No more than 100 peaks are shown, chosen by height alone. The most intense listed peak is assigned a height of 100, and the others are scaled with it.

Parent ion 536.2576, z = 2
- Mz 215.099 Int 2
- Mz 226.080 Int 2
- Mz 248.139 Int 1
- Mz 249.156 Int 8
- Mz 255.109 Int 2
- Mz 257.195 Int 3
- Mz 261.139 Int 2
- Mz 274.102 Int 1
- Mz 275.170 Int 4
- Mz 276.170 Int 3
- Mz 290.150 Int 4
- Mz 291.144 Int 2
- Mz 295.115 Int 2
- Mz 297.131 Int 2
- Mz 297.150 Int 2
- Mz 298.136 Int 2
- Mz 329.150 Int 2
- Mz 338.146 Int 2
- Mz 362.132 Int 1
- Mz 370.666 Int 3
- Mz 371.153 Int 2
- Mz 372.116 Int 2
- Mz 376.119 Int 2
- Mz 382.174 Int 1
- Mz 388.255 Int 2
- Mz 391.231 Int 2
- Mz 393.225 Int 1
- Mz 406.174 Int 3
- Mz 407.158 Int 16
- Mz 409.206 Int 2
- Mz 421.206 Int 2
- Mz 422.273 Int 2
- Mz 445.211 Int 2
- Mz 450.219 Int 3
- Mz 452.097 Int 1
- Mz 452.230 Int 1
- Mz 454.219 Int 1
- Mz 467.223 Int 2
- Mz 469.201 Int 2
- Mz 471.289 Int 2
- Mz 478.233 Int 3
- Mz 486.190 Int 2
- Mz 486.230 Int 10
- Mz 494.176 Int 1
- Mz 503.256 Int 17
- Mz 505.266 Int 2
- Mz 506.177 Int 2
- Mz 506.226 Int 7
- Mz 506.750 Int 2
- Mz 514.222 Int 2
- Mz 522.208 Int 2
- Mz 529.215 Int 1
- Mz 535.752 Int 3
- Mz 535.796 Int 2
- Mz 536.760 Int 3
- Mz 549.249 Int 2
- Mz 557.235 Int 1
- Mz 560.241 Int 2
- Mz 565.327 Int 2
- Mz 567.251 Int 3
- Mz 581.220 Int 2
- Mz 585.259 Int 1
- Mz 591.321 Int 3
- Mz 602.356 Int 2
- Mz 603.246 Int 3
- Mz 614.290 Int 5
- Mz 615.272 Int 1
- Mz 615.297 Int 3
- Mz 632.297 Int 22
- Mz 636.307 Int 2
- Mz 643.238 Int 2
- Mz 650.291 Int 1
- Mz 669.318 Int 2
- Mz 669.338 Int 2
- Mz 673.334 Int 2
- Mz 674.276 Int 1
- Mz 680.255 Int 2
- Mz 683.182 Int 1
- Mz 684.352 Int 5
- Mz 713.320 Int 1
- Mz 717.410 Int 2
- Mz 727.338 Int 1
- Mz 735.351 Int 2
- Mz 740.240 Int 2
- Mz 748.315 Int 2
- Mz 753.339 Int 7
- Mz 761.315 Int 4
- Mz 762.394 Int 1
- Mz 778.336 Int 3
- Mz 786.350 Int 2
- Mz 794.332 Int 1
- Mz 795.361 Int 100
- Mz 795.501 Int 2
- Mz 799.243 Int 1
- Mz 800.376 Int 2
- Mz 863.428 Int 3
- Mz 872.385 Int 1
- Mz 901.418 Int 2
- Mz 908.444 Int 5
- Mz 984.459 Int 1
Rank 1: YIYENVDR (firm, 99%)
Explained intensity: 52% | Bond coverage: 4 of 7 | Measured neutral mass: 1070.501 Da | Residues the ladder does not order: N5-R8
Matched peaks: a2 (249.16), YEN internal (407.16), y4-NH3 (486.23), y4 (503.26), YENV internal (506.23), y5-H2O (614.29), y5-NH3 (615.27), y5-H2O M+1 (615.30), y5 (632.30), y6-NH3 (778.34), y6 (795.36), y7 (908.44)

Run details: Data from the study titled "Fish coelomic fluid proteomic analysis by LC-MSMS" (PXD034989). The digesting enzyme was trypsin. Tandem mass spectra were obtained on timsTOF Pro.